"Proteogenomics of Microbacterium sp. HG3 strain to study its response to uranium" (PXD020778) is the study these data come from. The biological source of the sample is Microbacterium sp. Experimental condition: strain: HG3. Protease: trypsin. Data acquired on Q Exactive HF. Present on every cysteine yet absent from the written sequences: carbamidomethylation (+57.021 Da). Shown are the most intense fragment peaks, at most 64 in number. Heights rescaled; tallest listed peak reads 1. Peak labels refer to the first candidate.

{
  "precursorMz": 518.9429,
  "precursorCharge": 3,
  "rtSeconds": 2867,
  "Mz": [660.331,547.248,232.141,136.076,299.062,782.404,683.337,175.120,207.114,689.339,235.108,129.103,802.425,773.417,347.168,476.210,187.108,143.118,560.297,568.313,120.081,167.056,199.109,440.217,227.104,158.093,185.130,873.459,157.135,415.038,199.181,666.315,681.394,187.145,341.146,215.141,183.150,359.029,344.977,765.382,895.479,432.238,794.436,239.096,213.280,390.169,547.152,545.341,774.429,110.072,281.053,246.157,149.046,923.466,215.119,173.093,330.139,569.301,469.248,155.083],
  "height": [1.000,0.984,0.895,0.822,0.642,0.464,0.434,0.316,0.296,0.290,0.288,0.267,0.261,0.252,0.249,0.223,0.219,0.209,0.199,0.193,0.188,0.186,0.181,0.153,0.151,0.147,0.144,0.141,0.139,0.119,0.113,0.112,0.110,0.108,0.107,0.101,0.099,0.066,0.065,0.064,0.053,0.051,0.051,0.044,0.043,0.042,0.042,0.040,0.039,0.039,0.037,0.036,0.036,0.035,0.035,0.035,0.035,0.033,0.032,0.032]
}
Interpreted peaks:
- y1 +R, 175.12
- y2 +G, 232.14
- y3 +D, 347.17
- y4 +E, 476.21
- y5 +A, 547.25
- y6 +L, 660.33
- y7 +L, 773.42
- b6, 683.34
- b7 +V, 782.40
- y1-NH3, 158.09
- y3-NH3, 330.14
- b6-NH3, 666.32
- b7-NH3, 765.38
- a2, 187.11
- internal LA-CO, 157.14
- internal LA, 185.13
- internal PE-CO, 199.11
- internal PE, 227.10
- internal PEN, 341.15
- internal PENV, 440.22
Peptide candidates: {"DVKPENVLLAEDGR": 0.99}
Mods: none
Intensity explained: 53%
Backbone bonds with an ion: 8 of 13
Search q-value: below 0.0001
Precursor neutral mass: 1553.807 Da
Looks chimeric with: YAIEQWAR, 2+, precursor 518.76. Ions: b2 235.11, y2 246.16, y3 432.24, y4 560.30, y5 689.34, y6 802.43, y7 873.46